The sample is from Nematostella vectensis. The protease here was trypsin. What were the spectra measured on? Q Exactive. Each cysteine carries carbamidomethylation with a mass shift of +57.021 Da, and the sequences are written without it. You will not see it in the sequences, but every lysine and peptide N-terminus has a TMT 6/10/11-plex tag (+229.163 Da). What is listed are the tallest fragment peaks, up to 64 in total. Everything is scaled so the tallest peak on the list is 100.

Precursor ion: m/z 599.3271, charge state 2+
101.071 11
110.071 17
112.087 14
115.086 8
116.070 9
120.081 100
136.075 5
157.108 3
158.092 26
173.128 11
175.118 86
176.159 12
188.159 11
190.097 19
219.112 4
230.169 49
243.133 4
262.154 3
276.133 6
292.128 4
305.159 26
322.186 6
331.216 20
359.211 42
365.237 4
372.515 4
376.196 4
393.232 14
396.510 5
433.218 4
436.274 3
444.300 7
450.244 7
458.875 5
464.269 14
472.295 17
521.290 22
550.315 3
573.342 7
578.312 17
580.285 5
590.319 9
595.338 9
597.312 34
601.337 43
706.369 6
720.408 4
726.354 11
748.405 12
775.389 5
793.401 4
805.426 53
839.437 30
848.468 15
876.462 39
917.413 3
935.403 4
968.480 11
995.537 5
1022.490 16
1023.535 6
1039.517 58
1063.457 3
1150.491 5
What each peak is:
175.118: y1
322.186: y2
450.244: y4
597.312: y5
726.354: y6
839.437: y7
359.211: b1
472.295: b2
601.337: b3
748.405: b4
805.426: b5
876.462: b6
1023.535: b7
157.108: y1-H2O
158.092: y1-NH3
305.159: y2-NH3
376.196: y3-NH3
433.218: y4-NH3
580.285: y5-NH3
331.216: a1
444.300: a2
573.342: a3
720.408: a4
848.468: a6
995.537: a7
590.319: precursor-H2O²⁺
219.112: AF internal
243.133: IE internal
276.133: FGA internal
112.087: imm. R-NH3
120.081: imm. F
230.169: tag ion
Plausible peptides:
- EIEFGAFR, secure, 99%
Formula: C53[13C]4H85N12[15N]O15; Error: +0.3 ppm; Share of listed intensity explained: 68%; Bonds covered: 7 of 7; From protein: Ig-like domain-containing protein (NEMVEDRAFT_v1g247910, A7SXA1); Protein positions: 133-140; Organism: Nematostella vectensis; Order taken from the database: none